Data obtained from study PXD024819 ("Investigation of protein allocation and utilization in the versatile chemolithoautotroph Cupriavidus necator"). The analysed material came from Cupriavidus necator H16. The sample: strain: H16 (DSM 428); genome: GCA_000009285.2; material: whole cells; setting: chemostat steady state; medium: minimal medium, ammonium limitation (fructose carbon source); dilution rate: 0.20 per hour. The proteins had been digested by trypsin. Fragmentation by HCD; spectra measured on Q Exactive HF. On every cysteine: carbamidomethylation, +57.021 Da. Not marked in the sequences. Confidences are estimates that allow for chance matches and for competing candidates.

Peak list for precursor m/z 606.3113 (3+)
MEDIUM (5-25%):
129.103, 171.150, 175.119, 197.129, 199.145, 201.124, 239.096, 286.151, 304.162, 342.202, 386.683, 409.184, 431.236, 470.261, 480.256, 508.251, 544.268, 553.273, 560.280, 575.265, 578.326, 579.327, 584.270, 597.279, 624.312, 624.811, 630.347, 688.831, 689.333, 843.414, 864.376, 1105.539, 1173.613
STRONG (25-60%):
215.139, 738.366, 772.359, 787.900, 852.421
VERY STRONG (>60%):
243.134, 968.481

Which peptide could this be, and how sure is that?
IEVVEAAHPVPDEAGQR
How sure: very high

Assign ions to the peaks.
968.481 y9, 243.134 b2, 215.139 a2, 787.900 y15^2, 772.359 y7, 738.366 y14^2, 852.421 y16^2, 175.119 y1, 689.333 y13^2+i, 553.273 y10^2, 286.151 y2-17, 342.202 b3, 688.831 y13^2, 560.280 y5, 1105.539 y10, 843.414 y16-18^2, 624.811 y12^2+i, 624.312 y12^2, 409.184 internal-EAAH, 171.150 internal-VV-28, 386.683 y7^2, 431.236 y4, 544.268 y10-18^2, 197.129 internal-PV, 199.145 internal-VV

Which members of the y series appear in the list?
y1, y4, y5, y7, y9, y10, y12, y13, y14, y15 and y16.

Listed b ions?
b2 and b3.

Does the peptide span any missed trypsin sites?
There are none.